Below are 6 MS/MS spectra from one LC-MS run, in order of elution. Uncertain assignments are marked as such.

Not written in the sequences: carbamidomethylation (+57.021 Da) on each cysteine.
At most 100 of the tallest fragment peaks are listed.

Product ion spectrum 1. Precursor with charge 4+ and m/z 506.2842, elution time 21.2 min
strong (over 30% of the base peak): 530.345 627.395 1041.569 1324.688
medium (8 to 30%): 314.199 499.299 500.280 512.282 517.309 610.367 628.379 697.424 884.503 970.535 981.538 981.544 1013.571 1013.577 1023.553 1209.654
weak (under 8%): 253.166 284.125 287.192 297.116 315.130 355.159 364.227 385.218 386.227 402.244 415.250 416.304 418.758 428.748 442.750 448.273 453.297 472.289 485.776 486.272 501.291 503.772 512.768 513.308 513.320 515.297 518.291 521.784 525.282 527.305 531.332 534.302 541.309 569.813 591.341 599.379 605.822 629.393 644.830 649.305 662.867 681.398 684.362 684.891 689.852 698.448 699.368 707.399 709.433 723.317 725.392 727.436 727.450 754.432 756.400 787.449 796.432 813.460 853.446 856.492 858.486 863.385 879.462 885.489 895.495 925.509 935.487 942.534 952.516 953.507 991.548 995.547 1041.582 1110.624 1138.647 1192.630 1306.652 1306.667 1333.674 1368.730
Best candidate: no peptide assigned

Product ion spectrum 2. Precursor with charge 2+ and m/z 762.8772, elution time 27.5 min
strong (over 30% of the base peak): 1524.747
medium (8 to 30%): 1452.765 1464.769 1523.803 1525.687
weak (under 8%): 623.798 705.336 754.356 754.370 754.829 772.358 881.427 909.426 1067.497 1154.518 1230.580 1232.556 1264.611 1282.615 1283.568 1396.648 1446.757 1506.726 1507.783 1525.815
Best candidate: KIQ(+0.98)SGEISEEEFK
Conf.: 85%
Residues whose order the peaks leave open: G5-E6, I7-K13
Assigned peaks:
881.427,y_7
1067.497,y_9
1154.518,y_10
1283.568,y_11
1396.648,y_12
754.356,p-NH3 2+
1524.747,p

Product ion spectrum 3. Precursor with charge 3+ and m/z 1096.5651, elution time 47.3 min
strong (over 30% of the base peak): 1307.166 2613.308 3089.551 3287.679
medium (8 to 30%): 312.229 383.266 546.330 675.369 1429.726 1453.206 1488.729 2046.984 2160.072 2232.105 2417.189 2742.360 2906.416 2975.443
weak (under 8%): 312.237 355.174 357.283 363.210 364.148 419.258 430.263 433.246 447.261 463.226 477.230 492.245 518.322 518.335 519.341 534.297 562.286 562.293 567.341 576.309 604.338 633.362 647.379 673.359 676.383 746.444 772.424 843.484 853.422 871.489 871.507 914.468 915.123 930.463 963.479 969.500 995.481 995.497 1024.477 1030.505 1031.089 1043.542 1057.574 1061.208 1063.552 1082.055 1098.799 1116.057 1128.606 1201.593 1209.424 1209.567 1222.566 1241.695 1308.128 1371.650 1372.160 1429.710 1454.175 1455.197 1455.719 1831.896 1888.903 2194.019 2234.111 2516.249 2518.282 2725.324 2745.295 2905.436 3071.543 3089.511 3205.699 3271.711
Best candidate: VVIAYEPVWAIGTGETATPEQAQ(+0.98)EIHAHIR
Conf.: 50%
Also possible: VVIAYEPVWAIGTGETATPEQ(+0.98)AQEIHAHIR, probability 45%
Same sequence; the site is what is uncertain.
Species: Chryseobacterium nematophagum
Assigned peaks for the first candidate:
633.362,y_5
746.444,y_6
1429.726,y_12
1831.896,y_16
1888.903,y_17
995.481,y_18 2+
2046.984,y_19
2160.072,y_20
1116.057,y_21 2+
2417.189,y_22
2516.249,y_23
2613.308,y_24
1307.166,y_24 2+
2742.360,y_25
2905.436,y_26
1453.206,y_26 2+
1488.729,y_27 2+
3089.551,y_28
312.229,b_3
383.266,b_4
546.330,b_5
675.369,b_6
772.424,b_7
871.489,b_8
1057.574,b_9
1128.606,b_10
1241.695,b_11
2725.324,y_25-NH3
3071.543,y_28-H2O
518.335,a_5
647.379,a_6
3287.679,p
364.148,int(AYE)
447.261,int(VIAY)

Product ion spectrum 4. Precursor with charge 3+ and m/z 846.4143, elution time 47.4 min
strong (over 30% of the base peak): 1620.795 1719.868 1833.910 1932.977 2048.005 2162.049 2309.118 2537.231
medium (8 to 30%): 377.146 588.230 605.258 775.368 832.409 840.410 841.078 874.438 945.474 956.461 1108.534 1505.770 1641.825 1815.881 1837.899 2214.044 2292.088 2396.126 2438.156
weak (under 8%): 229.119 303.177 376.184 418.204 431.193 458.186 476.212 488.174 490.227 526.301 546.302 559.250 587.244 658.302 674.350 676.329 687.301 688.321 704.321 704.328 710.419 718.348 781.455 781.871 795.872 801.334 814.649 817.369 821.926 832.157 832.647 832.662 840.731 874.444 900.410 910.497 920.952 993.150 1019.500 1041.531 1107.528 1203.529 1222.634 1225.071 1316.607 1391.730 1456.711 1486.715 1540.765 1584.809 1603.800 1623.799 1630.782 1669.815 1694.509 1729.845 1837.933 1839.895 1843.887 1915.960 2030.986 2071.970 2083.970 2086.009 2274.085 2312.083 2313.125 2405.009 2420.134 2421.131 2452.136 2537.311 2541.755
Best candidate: VEFNDVNVDNGILYAVGGDKN(+0.98)GAR
Conf.: 99%
Residues whose order the peaks leave open: G18-D19, A23-R24
Assigned peaks:
303.177,y_3
418.204,y_4
546.302,y_5
718.348,y_7
775.368,y_8
874.438,y_9
945.474,y_10
1108.534,y_11
1391.730,y_14
1505.770,y_15
1620.795,y_16
1719.868,y_17
1833.910,y_18
1932.977,y_19
2048.005,y_20
2162.049,y_21
2309.118,y_22
2438.156,y_23
229.119,b_2
376.184,b_3
490.227,b_4
605.258,b_5
704.328,b_6
1203.529,b_11
1316.607,b_12
2292.088,b_22
1915.960,y_19-NH3
2030.986,y_20-NH3
2420.134,y_23-H2O
2421.131,y_23-NH3
587.244,b_5-H2O
588.230,b_5-NH3
687.301,b_6-NH3
801.334,b_7-NH3
900.410,b_8-NH3
2274.085,b_22-H2O
676.329,a_6
840.410,p-H2O 3+
840.731,p-NH3 3+
2537.231,p
377.146,int(FND)
476.212,int(FNDV)

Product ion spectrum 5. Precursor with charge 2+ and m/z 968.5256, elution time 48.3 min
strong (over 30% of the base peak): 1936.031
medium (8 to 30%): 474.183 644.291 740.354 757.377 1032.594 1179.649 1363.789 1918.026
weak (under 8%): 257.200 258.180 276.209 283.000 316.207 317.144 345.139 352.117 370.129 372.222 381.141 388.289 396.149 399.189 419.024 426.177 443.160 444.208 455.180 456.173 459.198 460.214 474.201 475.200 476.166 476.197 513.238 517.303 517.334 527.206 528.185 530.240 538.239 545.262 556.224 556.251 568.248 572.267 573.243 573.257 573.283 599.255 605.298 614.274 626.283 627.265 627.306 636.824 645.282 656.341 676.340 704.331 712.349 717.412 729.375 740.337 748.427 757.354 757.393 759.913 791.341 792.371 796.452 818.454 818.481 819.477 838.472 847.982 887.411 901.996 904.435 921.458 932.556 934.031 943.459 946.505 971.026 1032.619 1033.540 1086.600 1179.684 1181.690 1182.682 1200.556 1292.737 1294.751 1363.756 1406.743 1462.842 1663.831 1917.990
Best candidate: NQ(+0.98)TEVALFTLTAEEIKK
Conf.: 80%
Also possible: N(+0.98)QTEVALFTLTAEEIKK, probability 15%
Same sequence; the site is what is uncertain.
Species: Chryseobacterium nematophagum
Assigned peaks for the first candidate:
388.289,y_3
517.334,y_4
717.412,y_6
818.454,y_7
1032.594,y_9
1179.649,y_10
1292.737,y_11
1363.789,y_12
1462.842,y_13
796.452,y_14 2+
345.139,b_3
474.183,b_4
573.257,b_5
644.291,b_6
757.377,b_7
904.435,b_8
258.180,y_2-NH3
838.472,y_15-NH3 2+
456.173,b_4-H2O
556.224,b_5-NH3
626.283,b_6-H2O
627.265,b_6-NH3
740.354,b_7-NH3
887.411,b_8-NH3
317.144,a_3
729.375,a_7
1936.031,p

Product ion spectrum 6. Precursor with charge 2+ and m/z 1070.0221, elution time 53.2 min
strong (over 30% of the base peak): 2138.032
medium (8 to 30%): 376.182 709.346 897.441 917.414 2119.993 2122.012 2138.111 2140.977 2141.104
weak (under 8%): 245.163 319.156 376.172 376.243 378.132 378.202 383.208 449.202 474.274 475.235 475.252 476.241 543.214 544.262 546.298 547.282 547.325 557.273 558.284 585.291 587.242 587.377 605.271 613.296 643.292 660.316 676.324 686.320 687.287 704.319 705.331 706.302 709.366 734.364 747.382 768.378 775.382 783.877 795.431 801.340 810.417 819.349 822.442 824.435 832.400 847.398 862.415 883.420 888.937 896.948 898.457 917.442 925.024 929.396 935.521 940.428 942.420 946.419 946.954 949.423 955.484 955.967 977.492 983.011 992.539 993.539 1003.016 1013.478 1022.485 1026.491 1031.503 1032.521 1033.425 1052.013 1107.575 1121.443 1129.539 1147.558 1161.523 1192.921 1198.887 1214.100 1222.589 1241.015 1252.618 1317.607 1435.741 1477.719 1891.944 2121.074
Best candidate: VEFNDVNVDN(+0.98)GILYAVGGDK
Conf.: 98%
Residues whose order the peaks leave open: V1-E2, N4-V6, N7-V8, V16-G17, G18-K20
Assigned peaks:
319.156,y_3
475.252,y_5
546.298,y_6
709.346,y_7
822.442,y_8
935.521,y_9
992.539,y_10
1107.575,y_11
1222.589,y_12
955.967,y_18 2+
376.182,b_3
704.319,b_6
917.442,b_8
1317.607,b_12
946.954,y_18-H2O 2+
587.242,b_5-H2O
686.320,b_6-H2O
687.287,b_6-NH3
801.340,b_7-NH3
993.539,y_10 13C

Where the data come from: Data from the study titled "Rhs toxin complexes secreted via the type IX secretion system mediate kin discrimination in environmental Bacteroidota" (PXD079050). Species sampled: Chryseobacterium nematophagum. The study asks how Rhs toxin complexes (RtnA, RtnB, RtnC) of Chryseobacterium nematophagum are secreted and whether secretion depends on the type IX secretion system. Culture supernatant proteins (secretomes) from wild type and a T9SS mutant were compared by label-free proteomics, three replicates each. The digest was prepared with trypsin. Tandem mass spectra were obtained on timsTOF HT.